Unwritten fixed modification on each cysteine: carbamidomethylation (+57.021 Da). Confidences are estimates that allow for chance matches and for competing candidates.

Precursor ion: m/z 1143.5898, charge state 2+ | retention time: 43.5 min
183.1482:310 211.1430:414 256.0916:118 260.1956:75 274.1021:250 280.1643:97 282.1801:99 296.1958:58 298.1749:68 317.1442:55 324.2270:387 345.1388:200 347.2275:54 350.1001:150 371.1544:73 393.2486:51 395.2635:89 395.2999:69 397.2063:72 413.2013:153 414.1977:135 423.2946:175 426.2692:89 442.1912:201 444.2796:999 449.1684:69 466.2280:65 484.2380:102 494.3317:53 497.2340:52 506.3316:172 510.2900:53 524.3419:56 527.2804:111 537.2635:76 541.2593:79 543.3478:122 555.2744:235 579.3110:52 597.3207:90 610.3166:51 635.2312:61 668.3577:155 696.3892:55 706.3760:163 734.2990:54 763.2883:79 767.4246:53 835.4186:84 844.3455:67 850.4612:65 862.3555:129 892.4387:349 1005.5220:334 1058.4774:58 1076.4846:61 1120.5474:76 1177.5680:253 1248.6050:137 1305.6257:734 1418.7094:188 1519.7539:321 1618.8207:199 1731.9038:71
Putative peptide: ASDAPIIVTIGAGDIGEM(+31.99)VPSIK (prob. 0.90)
Monoisotopic mass: 2285.1825 Da | Intensity explained: 83% | From protein: UDP-N-acetylmuramate--L-alanine ligase (murC, A5FIY4) | Location: 420-442 | Taxon: Flavobacterium johnsoniae | Residues the ladder does not order: A1-D3, I22-K23
Identified fragments:
m/z 183.15: internal PI-CO
m/z 211.14: internal PI
m/z 256.09: b3-H2O
m/z 260.20: y2
m/z 274.10: b3
m/z 280.16: internal PSI-H2O
m/z 282.18: internal API
m/z 298.17: internal PSI
m/z 317.14: a4
m/z 324.23: internal PII
m/z 345.14: b4
m/z 347.23: y3
m/z 350.10: internal GEM(+31.99)
m/z 371.15: internal SDAP
m/z 395.26: internal APII
m/z 397.21: internal DAPI
m/z 414.20: a5
m/z 423.29: internal PIIV
m/z 426.27: y4-H2O
m/z 442.19: b5
m/z 444.28: y4
m/z 449.17: internal GEM(+31.99)V
m/z 524.34: internal PIIVT
m/z 527.28: a6
m/z 537.26: b6-H2O
m/z 543.35: y5
m/z 555.27: b6
m/z 668.36: b7
m/z 706.38: y6
m/z 767.42: b8
m/z 835.42: y7
m/z 850.46: b9-H2O
m/z 892.44: y8
m/z 1005.52: y9
m/z 1120.55: y10
m/z 1177.57: y11
m/z 1248.61: y12
m/z 1305.63: y13
m/z 1418.71: y14
m/z 1519.75: y15
m/z 1618.82: y16
m/z 1731.90: y17

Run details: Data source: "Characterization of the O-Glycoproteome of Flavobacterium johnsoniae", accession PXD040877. Source species: Flavobacterium johnsoniae UW101. Experimental condition: strain: UW101; material: soluble fraction; extract: SDS-PAGE gel bands, trypsin digest. Peptides were produced with trypsin as the protease. Which instrument? Orbitrap Fusion Lumos.